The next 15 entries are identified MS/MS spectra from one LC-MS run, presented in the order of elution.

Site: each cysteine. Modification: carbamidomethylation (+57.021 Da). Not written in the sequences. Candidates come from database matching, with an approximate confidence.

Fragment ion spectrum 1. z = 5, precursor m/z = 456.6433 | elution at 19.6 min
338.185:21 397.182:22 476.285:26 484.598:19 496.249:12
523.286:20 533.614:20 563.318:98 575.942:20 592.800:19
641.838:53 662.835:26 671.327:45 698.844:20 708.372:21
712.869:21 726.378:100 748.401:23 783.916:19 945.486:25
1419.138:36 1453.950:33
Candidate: SATHVFAASDRPTVIYSSNKK
Confidence in the match: 90%
Calculated mass: 2278.1706 Da
Matched peaks:
338.19	internal THV
397.18	b4
476.29	y4
496.25	b5
563.32	y5
671.33	b13²⁺
708.37	y6-H2O
726.38	y6

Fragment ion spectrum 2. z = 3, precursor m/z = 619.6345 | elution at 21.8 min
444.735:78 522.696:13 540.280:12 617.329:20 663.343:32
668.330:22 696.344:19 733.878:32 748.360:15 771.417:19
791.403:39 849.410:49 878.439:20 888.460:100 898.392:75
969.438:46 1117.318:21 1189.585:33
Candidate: KSFAFDSDAPGAGMAEKK
Confidence in the match: 90%
Calculated mass: 1855.8774 Da
Matched peaks:
444.74	y9²⁺
663.34	y6
696.34	b6
791.40	y8
888.46	y9
898.39	b8
969.44	b9

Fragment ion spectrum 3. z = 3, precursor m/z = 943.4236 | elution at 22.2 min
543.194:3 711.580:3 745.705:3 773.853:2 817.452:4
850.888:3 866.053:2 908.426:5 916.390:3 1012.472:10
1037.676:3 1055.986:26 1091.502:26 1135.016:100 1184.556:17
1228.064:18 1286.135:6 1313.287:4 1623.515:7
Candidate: GSDNSVSASSSTAERESDEDSSNALAVR
Confidence in the match: 90%
Calculated mass: 2827.2340 Da
Matched peaks:
817.45	y8
1012.47	y19²⁺
1055.99	y20²⁺
1091.50	y21²⁺
1135.02	y22²⁺
1184.56	y23²⁺
1228.06	y24²⁺

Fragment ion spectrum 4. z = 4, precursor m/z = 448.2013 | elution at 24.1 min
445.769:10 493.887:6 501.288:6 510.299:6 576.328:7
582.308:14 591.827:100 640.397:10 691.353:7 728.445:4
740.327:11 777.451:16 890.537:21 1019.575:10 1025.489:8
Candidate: FYGMEHGGGYDSWRK
Confidence in the match: 90%
Calculated mass: 1788.7678 Da
Matched peaks:
493.89	y13³⁺
576.33	y4
691.35	y5
740.33	y13²⁺
1025.49	y9

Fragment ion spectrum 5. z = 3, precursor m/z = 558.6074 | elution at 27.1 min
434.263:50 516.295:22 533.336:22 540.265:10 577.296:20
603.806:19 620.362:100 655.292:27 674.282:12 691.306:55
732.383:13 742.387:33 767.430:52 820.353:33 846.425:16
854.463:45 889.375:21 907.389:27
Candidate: KADFNDESFSVSISK
Confidence in the match: 90%
Calculated mass: 1672.7944 Da
Matched peaks:
434.26	y4
533.34	y5
620.36	y6
655.29	b12-H2O²⁺
674.28	b6-NH3
691.31	b6
767.43	y7
820.35	b7
854.46	y8
889.38	b8-H2O
907.39	b8

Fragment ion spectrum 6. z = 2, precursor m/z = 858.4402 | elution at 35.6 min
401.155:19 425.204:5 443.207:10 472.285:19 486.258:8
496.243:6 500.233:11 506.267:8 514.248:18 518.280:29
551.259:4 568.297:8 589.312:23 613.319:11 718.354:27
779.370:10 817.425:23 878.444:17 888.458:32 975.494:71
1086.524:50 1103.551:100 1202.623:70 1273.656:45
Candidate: LAEEAVQSAVEAWGQK
Confidence in the match: 99%
Calculated mass: 1714.8526 Da
Matched peaks:
425.20	b4-H2O
443.21	b4
486.26	a5
496.24	b5-H2O
514.25	b5
518.28	y4
589.31	y5
613.32	b6
718.35	y6
817.43	y7
888.46	y8
975.49	y9
1086.52	y10-NH3
1103.55	y10
1202.62	y11
1273.66	y12

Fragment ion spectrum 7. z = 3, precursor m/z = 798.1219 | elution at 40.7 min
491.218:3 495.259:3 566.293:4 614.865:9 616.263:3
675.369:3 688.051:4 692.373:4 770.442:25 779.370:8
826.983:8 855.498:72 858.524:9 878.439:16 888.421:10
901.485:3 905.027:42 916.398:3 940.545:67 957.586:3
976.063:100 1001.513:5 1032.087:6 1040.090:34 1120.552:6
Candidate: EALQAAVGLPVDRDVPVIGFIGR
Confidence in the match: 90%
Calculated mass: 2391.3274 Da
Matched peaks:
495.26	b5-H2O
566.29	b6-H2O
614.87	y11²⁺
770.44	y14²⁺
826.98	y15²⁺
855.50	y16²⁺
858.52	y8
905.03	y17²⁺
940.55	y18²⁺
957.59	y9
976.06	y19²⁺
1040.09	y20²⁺

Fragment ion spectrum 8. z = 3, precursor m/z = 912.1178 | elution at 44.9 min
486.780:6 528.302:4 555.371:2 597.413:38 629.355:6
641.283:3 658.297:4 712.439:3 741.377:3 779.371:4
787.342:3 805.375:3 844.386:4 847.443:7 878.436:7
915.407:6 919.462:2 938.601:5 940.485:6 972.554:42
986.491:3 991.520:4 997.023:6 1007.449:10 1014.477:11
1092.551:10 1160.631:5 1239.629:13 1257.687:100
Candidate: WYNPPWYNEQVPSTPYDPLVLR
Confidence in the match: 90%
Calculated mass: 2733.3227 Da
Matched peaks:
486.78	y8²⁺
528.30	y9-H2O²⁺
597.41	y5
629.36	y11²⁺
641.28	b5-NH3
658.30	b5
712.44	y6
787.34	internal PPWYNE
844.39	b6
972.55	y8
1007.45	b7
1160.63	y10
1257.69	y11

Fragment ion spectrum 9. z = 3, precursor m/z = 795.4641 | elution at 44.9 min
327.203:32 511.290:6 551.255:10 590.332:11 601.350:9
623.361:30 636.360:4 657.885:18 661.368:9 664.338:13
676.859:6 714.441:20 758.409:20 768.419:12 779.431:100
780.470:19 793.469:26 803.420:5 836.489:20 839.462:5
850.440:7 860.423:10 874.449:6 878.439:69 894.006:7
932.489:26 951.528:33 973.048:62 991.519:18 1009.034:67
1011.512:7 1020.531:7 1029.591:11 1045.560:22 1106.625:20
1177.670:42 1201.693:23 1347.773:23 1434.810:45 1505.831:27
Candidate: VQVIPGITAASGIAAELGIPLTHR
Confidence in the match: 90%
Calculated mass: 2383.3587 Da
Matched peaks:
327.20	b3
511.29	internal PGITAA
623.36	y5
793.47	y7
839.46	y17²⁺
973.05	y20²⁺
1029.59	y21²⁺
1106.63	y10
1177.67	y11
1347.77	y13
1434.81	y14
1505.83	y15

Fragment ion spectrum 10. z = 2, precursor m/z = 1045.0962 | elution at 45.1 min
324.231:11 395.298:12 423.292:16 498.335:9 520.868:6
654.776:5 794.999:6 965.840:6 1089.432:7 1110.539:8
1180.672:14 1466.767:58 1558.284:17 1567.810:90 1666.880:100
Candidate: VPLIVTGNDFSTLYAPLIR
Confidence in the match: 90%
Calculated mass: 2088.1619 Da
Matched peaks:
324.23	internal PLI
423.29	b4
498.34	y4
1180.67	y10
1466.77	y13
1567.81	y14
1666.88	y15

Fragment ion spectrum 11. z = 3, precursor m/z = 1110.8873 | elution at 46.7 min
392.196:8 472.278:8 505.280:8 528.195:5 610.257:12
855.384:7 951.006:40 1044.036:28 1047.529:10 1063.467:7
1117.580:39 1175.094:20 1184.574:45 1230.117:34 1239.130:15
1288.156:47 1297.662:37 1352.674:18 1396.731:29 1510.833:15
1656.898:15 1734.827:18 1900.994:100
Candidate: EAGQNQQVQNFGEPFFLVIHEGETLEEIK
Confidence in the match: 90%
Calculated mass: 3329.6204 Da
Matched peaks:
392.20	internal PFF
505.28	internal PFFL
610.26	b6-H2O
855.38	b8
951.01	y16²⁺
1044.04	y18²⁺
1047.53	y9
1117.58	y19²⁺
1184.57	y10
1230.12	y21-NH3²⁺
1288.16	y22²⁺
1297.66	y11
1396.73	y12
1656.90	y14
1900.99	y16

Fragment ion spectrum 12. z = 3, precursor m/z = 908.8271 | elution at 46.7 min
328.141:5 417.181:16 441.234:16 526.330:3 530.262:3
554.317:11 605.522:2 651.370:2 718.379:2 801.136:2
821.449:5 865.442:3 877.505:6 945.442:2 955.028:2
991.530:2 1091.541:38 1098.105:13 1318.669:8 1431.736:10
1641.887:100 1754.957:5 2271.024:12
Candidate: TEWLPTEIIPIINIPEFGDKAAEK
Confidence in the match: 90%
Calculated mass: 2723.4422 Da
Matched peaks:
417.18	b3
441.23	internal LPTE
530.26	b4
554.32	internal PTEII
651.37	internal PTEIIP
718.38	y7
821.45	y15²⁺
865.44	y8
1091.54	y10
1098.11	y20²⁺
1318.67	y12
1641.89	y15

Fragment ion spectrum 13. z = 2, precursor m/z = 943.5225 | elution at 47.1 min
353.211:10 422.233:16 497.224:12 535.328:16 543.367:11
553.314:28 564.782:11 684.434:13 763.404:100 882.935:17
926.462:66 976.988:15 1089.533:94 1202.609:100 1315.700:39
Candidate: SLLGSLILYYPIDQYK
Confidence in the match: 90%
Calculated mass: 1885.0237 Da
Matched peaks:
684.43	b7
763.40	y6
926.46	y7
1089.53	y8
1202.61	y9
1315.70	y10

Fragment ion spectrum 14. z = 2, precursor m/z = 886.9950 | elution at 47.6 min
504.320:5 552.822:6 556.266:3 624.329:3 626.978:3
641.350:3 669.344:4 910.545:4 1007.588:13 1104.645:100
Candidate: FFFNLPPPTDLIPVR
Confidence in the match: 90%
Calculated mass: 1771.9661 Da
Matched peaks:
552.82	y10²⁺
556.27	b4
641.35	a5
669.34	b5
910.55	y8
1007.59	y9
1104.65	y10

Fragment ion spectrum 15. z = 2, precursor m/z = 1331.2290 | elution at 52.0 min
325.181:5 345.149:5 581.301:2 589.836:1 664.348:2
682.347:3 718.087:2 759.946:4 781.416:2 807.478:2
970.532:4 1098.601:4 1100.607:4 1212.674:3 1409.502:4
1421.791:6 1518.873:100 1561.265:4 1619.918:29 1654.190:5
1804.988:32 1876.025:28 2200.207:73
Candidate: FQSVPVQAGQTPPLLQYFGTLLTR
Confidence in the match: 90%
Calculated mass: 2660.4326 Da
Matched peaks:
581.30	internal PVQAGQ
759.95	y13²⁺
807.48	y7
970.53	y8
1098.60	y9
1100.61	y20²⁺
1421.79	y12
1518.87	y13
1619.92	y14
1804.99	y16
1876.03	y17
2200.21	y20

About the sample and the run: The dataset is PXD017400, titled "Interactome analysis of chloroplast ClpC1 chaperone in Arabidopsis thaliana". Material from Arabidopsis thaliana was analysed. The sample: material: rosette leaf, StrepTactin affinity eluate. The protease used was trypsin. Recorded on Q Exactive.